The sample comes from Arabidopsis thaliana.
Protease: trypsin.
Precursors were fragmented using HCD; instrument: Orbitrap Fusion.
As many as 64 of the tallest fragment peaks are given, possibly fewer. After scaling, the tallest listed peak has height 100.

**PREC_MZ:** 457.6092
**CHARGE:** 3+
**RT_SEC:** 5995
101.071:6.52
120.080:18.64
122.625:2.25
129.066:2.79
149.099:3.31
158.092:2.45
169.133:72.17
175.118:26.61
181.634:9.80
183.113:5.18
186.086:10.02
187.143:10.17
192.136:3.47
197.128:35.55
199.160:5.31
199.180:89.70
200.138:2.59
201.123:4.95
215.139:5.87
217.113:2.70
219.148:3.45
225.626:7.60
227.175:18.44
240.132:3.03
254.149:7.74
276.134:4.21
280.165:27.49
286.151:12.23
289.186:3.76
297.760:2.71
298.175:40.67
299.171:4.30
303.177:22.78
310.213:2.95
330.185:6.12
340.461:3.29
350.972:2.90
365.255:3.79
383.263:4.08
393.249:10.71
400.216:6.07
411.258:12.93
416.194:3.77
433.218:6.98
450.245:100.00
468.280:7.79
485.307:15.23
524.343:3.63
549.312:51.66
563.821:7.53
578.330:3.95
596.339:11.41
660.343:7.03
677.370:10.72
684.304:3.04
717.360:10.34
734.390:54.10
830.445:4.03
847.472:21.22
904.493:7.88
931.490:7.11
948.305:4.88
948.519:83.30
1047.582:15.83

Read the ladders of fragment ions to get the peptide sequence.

Converting the precursor at m/z 457.6092 (3+) to neutral mass gives 1369.806 Da.

The y ions, taken from the C-terminus, build up from water plus a proton (19.018):
y1 175.118: +156.100 = R
y2 303.177: +128.059 = Q
y3 450.245: +147.068 = F
y4 549.312: +99.067 = V
y5 677.370: +128.058 = Q
y6 734.390: +57.020 = G
y7 847.472: +113.082 = L/I
y8 948.519: +101.047 = T
y9 1047.582: +99.063 = V
Last y -> MH+ (whole peptide): 323.23 = a gap, left open

The b series goes from the N-terminus, and its starting value is a proton (1.007):
b2 227.175: +226.168 = a gap consistent with L/I + L/I
b 524.343: +297.168 = a gap, left open

From b 227.175, y 1047.582 and the neutral mass: 97.06 = P

Result: [226.168 Da]PVTLGQVFQR, incomplete where a mass is shown. Read L as L or I.

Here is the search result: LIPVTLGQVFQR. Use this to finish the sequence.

226.168 = LI (calculated 226.168)
Calculated mass 1369.808 Da; observed 1369.806 Da.

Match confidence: 0.99
Ion assignments: 175.118 y(1) | 303.177 y(2) | 450.245 y(3) | 225.626 y(3)²⁺ | 549.312 y(4) | 677.370 y(5) | 734.390 y(6) | 847.472 y(7) | 948.519 y(8) | 1047.582 y(9) | 227.175 b(2) | 524.343 b(5) | 158.092 y(1)-NH3 | 286.151 y(2)-NH3 | 433.218 y(3)-NH3 | 217.113 y(3)-NH3²⁺ | 660.343 y(5)-NH3 | 717.360 y(6)-NH3 | 830.445 y(7)-NH3 | 931.490 y(8)-NH3 | 563.821 y(10)-H2O²⁺ | 199.180 a(2) | 169.133 internal-PV-CO | 183.113 internal-VT-H2O | 186.086 internal-GQ | 187.143 internal-TL-CO | 197.128 internal-PV | 201.123 internal-VT | 215.139 internal-TL | 276.134 internal-FQ | 280.165 internal-PVT-H2O | 298.175 internal-PVT | 299.171 internal-LGQ | 310.213 internal-IPV | 400.216 internal-TLGQ | 411.258 internal-IPVT | 468.280 internal-PVTLG | 596.339 internal-PVTLGQ | 101.071 immonium Q | 120.080 immonium F